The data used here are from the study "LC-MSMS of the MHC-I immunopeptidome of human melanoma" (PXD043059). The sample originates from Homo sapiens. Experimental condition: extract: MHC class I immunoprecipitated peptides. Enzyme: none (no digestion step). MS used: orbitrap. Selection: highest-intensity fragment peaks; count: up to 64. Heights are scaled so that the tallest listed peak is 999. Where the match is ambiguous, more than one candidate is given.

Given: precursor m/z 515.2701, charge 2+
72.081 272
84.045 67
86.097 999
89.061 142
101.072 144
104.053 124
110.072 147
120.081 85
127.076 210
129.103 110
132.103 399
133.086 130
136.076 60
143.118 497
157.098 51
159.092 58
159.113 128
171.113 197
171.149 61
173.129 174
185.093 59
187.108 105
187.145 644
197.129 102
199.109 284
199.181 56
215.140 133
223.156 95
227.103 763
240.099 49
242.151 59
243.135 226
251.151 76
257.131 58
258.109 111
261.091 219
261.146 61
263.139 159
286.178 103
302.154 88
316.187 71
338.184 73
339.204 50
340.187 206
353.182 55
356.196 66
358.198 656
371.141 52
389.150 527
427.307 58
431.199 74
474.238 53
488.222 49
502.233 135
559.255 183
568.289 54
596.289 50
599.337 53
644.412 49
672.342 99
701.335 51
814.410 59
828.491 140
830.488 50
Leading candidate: AVMEQIPEI
ID confidence: confident, 99%
Mods: none | Molecular formula: C45H76N10O15S | Bonds covered: 7 of 8 | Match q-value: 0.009 | Protein: Exportin-5 (XPO5, Q9HAV4) | Taxon: Homo sapiens | Observed mass: 1028.526 Da
Explained peaks: 132.103 (y1+), 261.146 (y2+), 358.198 (y3+), 599.337 (y5+), 171.113 (b2+), 302.154 (b3+), 431.199 (b4+), 559.255 (b5+), 672.342 (b6+), 243.135 (y2-H2O+), 340.187 (y3-H2O+), 143.118 (a2+), 339.204 (internal QIP), 371.141 (internal MEQ-H2O), 389.150 (internal MEQ), 488.222 (internal VMEQ), 502.233 (internal MEQI), 72.081 (immonium V), 84.045 (immonium E-H2O), 86.097 (immonium L/I), 101.072 (immonium Q), 104.053 (immonium M)